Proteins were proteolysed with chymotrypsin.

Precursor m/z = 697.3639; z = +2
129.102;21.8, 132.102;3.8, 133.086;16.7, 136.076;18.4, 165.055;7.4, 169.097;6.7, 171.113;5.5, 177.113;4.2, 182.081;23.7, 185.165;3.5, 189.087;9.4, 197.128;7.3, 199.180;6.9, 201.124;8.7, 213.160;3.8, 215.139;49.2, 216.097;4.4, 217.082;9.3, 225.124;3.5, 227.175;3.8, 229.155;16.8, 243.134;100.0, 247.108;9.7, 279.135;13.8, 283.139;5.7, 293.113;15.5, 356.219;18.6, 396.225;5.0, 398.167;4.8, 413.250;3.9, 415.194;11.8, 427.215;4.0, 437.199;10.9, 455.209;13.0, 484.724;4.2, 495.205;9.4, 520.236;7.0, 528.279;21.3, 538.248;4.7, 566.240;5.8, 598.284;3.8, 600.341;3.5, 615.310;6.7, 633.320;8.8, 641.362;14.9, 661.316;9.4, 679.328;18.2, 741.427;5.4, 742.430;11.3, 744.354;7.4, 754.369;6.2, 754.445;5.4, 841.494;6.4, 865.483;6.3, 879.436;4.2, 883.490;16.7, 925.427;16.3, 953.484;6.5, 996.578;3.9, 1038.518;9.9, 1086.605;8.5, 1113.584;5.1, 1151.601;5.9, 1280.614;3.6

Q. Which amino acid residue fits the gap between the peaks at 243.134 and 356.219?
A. Spacing 113.085 -> leucine or isoleucine (L/I), residue mass 113.084.

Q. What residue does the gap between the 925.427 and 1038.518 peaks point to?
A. A residue mass of 113.084, that of leucine or isoleucine (L/I), matches the observed gap of 113.091.

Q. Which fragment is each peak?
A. 136.076 immonium Y | 171.113 internal LG | 182.081 y1 | 189.087 internal SE-CO | 199.180 internal LL-CO | 201.124 internal IS | 215.139 a2 | 217.082 internal SE | 225.124 b2-H2O | 227.175 internal LL | 243.134 b2 | 293.113 y2-H2O | 356.219 b3 | 413.250 internal LGNK | 415.194 internal GNKD | 754.369 y6 | 865.483 b8-H2O | 883.490 b8 | 925.427 y8 | 996.578 b9 | 1038.518 y9 | 1151.601 y10

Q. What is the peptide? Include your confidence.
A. IELLGNKDISEY, probability 0.99

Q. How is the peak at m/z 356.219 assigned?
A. m/z 356.219 is labelled b3, which refers to the first 3 residues (IEL), charge 1+.

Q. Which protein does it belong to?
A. Ribosomal RNA processing protein 1 homolog (rrp-1, Q18674), residues 193 to 204.

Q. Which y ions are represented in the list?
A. y1, y6, y8, y9 and y10.

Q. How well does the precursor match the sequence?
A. Theoretical m/z 697.3641; mass error -0.3 ppm.